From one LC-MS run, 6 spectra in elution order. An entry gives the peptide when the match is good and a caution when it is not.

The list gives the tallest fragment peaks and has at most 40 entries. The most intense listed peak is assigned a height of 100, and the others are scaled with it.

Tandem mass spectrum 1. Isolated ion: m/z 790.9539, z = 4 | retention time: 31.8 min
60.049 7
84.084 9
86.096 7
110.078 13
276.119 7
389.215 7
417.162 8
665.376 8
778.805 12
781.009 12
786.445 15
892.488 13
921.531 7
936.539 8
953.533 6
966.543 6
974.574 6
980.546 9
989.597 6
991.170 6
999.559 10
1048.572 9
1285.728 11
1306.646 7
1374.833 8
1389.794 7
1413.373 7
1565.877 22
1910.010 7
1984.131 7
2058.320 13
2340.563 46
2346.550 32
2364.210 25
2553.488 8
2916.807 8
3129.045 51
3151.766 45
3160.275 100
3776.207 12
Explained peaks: none
Rank 1: unidentified

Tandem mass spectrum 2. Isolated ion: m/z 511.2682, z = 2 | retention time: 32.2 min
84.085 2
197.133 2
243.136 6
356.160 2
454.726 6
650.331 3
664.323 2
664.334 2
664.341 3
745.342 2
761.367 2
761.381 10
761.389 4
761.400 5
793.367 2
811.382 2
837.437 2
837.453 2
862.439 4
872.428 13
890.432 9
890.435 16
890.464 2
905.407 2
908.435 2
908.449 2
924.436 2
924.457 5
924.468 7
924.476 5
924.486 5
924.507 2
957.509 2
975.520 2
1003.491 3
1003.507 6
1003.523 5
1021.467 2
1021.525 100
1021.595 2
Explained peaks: parent+ at 1021.525, b7+ at 890.435, b7-H2O+ at 872.428, y2-H2O+ at 243.136, y7+ at 924.476, b6+ at 761.389, a7+ at 862.439, y6+ at 837.453
Rank 1: PSERYKEL
Estimated confidence: 0.90
Not ruled out: none
Calculated mass: 1020.5240 Da
Mass error: -2.1 ppm
Share of listed intensity explained: 59%
Backbone bonds with an ion: 4 of 7
Residues whose order the peaks leave open: E3-K6

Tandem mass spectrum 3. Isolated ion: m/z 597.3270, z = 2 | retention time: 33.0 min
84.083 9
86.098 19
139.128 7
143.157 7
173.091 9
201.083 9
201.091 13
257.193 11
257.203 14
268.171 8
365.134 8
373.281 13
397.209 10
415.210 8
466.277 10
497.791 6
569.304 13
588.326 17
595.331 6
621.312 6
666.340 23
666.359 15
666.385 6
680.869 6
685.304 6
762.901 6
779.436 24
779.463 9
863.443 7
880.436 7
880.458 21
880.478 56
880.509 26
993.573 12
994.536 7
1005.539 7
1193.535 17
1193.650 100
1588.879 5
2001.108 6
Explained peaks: parent+ at 1193.650, y7+ at 880.478, y6+ at 779.436, L/I immonium at 86.098, parent-H2O++ at 588.326, y5+ at 666.359, y8+ at 993.573, y3+ at 466.277, b4-H2O+ at 397.209, b2+ at 201.083, a2+ at 173.091, b9-H2O++ at 497.791, y4+ at 595.331
Rank 1: EAITLAERKY
Estimated confidence: 0.99
Not ruled out: none
Calculated mass: 1192.6452 Da
Mass error: -4.8 ppm
Share of listed intensity explained: 51%
Backbone bonds with an ion: 6 of 9
Residues whose order the peaks leave open: E1-A2, R8-Y10

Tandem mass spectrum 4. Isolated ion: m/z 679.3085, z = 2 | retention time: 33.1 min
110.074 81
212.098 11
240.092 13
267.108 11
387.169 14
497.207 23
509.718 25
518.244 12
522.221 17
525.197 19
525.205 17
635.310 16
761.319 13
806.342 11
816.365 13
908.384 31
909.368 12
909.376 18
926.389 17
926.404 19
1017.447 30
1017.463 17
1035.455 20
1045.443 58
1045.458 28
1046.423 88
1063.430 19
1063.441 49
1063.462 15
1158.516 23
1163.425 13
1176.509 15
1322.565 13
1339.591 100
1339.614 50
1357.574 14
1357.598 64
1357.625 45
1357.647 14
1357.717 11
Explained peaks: b9-NH3+ at 1046.423, H immonium at 110.074, b9-H2O+ at 1045.443, parent+ at 1357.625, b8-H2O+ at 908.384, b10-H2O+ at 1158.516, b8+ at 926.404, b8-NH3+ at 909.376, b4-NH3+ at 525.205, b9+ at 1063.462, b3-H2O+ at 387.169
Rank 1: QEFHGPTEHIY
Estimated confidence: 0.60
Not ruled out: none

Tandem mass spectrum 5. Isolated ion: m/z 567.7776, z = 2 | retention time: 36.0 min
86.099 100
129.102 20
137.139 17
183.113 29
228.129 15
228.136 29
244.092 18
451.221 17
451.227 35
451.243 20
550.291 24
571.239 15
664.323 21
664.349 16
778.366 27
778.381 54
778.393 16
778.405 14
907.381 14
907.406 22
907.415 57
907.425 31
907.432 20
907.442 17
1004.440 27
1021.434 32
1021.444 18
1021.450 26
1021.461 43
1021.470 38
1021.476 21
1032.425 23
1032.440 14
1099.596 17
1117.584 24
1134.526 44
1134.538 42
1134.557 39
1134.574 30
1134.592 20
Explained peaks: L/I immonium at 86.099, y6+ at 778.381, parent+ at 1134.557, y8+ at 1021.470, y3+ at 451.227, y7+ at 907.425, b2+ at 228.136, y8-NH3+ at 1004.440, y4+ at 550.291, y5+ at 664.349
Rank 1: INENNVREF
Estimated confidence: 0.99
Not ruled out: none
Calculated mass: 1133.5465 Da
Mass error: -5.2 ppm
Share of listed intensity explained: 35%
Backbone bonds with an ion: 6 of 8
Residues whose order the peaks leave open: R7-F9

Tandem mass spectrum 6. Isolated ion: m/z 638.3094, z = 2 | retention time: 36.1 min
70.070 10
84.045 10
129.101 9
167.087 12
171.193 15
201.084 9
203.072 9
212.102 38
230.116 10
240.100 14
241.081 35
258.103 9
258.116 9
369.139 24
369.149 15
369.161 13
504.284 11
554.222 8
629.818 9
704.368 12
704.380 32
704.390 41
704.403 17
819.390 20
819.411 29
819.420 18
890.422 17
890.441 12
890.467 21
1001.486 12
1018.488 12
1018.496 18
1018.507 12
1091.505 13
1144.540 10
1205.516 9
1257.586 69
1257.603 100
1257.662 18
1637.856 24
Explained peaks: y6+ at 704.390, b2-NH3+ at 241.081, b3-NH3+ at 369.139, y8+ at 890.467, y7+ at 819.420, b2-H2O+ at 240.100, y9-NH3+ at 1001.486, y9+ at 1018.507, y4+ at 504.284, b10+ at 1144.540, E-H2O immonium at 84.045, a2+ at 230.116, b5-H2O+ at 554.222
Rank 1: QEQADSLERSL
Estimated confidence: 0.99
Not ruled out: none
Calculated mass: 1274.6103 Da
Mass error: -4.7 ppm
Share of listed intensity explained: 29%
Backbone bonds with an ion: 6 of 10
Residues whose order the peaks leave open: Q1-E2, S6-L7, E8-S10

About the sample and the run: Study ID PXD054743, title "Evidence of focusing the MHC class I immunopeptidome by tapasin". The sample was taken from Homo sapiens. The study asks whether the peptide-editing chaperone tapasin focuses the MHC class I peptide repertoire toward high-affinity ligands. MHC class I peptides were eluted from 721.220 cells engineered to express tapasin and one of three closely related allomorphs: HLA-B*44:02 (tapasin dependent), HLA-B*44:05 (tapasin independent) or HLA-B*44:05 W147A (tapasin dependent). The peptides of each line were fractionated into pools and analysed by mass spectrometry. Sample details: strain: LCL 721.220; material: B-lymphoblast cell line; genotype: HLA-B*44:02 with tapasin; extract: MHC class I immunoaffinity purified peptides, acid eluted; fraction: 3. Proteolytic digestion was not part of the sample preparation. MS instrument: TripleTOF 5600.